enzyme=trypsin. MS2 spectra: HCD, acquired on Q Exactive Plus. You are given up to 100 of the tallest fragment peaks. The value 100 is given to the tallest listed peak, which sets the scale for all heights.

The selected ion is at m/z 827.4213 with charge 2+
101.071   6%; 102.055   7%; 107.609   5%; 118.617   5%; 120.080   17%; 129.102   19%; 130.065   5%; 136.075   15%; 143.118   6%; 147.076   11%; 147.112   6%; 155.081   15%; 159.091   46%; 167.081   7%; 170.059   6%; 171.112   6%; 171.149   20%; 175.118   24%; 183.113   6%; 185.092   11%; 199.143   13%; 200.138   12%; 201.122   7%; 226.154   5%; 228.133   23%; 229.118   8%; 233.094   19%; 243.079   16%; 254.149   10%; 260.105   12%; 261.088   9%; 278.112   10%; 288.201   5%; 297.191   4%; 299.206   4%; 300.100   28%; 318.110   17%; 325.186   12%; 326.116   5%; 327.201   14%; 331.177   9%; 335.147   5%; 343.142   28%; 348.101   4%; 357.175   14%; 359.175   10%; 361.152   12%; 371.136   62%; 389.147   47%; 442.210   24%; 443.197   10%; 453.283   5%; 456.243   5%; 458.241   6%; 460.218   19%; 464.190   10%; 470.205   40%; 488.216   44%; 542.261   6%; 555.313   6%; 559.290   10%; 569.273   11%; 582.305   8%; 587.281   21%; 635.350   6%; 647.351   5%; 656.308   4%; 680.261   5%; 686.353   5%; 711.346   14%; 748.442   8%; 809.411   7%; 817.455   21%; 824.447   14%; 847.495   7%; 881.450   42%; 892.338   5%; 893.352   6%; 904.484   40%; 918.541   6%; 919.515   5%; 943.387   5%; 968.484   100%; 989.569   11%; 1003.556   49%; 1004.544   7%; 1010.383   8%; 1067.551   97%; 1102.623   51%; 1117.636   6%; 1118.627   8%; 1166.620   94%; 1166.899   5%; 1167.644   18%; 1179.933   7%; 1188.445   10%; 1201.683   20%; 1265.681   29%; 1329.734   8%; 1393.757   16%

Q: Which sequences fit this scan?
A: EMGAVVVSGIEM[+15.9949]FIR
Probability correct: 0.99

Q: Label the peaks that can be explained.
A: {"175.118": "y1", "288.201": "y2", "582.305": "y4", "711.346": "y5", "881.450": "y7", "968.484": "y8", "1067.551": "y9", "1166.620": "y10", "1265.681": "y11", "1393.757": "y13", "261.088": "b2", "318.110": "b3", "389.147": "b4", "488.216": "b5", "587.281": "b6", "686.353": "b7", "647.351": "y5-CH4SO", "817.455": "y7-CH4SO", "904.484": "y8-CH4SO", "1003.556": "y9-CH4SO", "1102.623": "y10-CH4SO", "1201.683": "y11-CH4SO", "243.079": "b2-H2O", "300.100": "b3-H2O", "371.136": "b4-H2O", "470.205": "b5-H2O", "569.273": "b6-H2O", "102.055": "a1", "233.094": "a2", "361.152": "a4", "460.218": "a5", "559.290": "a6", "143.118": "internal AV-CO", "171.112": "internal AV", "171.149": "internal VV-CO", "199.143": "internal VV", "228.133": "internal GAV", "260.105": "internal MGA", "327.201": "internal GAVV", "359.175": "internal MGAV", "120.080": "imm F"}

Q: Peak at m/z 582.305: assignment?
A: The peak at m/z 582.305 is y4: the last 4 residues (MFIR), charge 1+.

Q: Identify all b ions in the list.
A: b2, b3, b4, b5, b6 and b7.

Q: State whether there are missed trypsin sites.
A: No site was missed.

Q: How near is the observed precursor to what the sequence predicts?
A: Calc. m/z 827.4206, error +0.9 ppm.